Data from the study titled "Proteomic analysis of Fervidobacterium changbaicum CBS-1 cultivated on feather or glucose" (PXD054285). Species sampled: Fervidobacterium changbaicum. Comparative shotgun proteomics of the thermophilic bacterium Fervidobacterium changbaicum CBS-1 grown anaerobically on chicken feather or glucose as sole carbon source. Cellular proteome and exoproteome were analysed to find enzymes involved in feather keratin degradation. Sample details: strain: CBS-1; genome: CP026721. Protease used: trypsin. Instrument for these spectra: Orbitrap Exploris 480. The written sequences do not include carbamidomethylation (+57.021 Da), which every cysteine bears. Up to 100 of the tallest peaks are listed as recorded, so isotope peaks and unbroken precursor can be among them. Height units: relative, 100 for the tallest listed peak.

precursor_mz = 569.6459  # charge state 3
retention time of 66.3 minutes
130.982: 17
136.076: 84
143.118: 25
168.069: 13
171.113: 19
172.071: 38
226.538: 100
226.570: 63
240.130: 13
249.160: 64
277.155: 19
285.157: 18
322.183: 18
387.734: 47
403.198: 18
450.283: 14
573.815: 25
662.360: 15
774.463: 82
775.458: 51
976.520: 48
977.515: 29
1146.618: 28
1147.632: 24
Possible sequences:
#1 IYNGLGLSDPNLKFR, 0.90
Modifications: none | Monoisotopic mass: 1705.9152 Da | Precursor mass error: +0.4 ppm | Share of listed intensity explained: 64% | Protein: Ig-like domain (Group 3) (CBS1_04245, A0ABX5QRR5) | Residues: 608-622 | Measured neutral mass: 1705.916 Da
Annotated peaks: Imm-Y (136.076) | GL-CO internal (143.118) | GL internal (171.113) | NG internal (172.071) | a(2) (249.160) | b(2) (277.155) | NGL internal (285.157) | y(2) (322.183) | y(6)++ (387.734) | y(3) (450.283) | y(10)++ (573.815) | y(6) (774.463) | y(8) (976.520) | y(8) 13C (977.515) | y(10) (1146.618)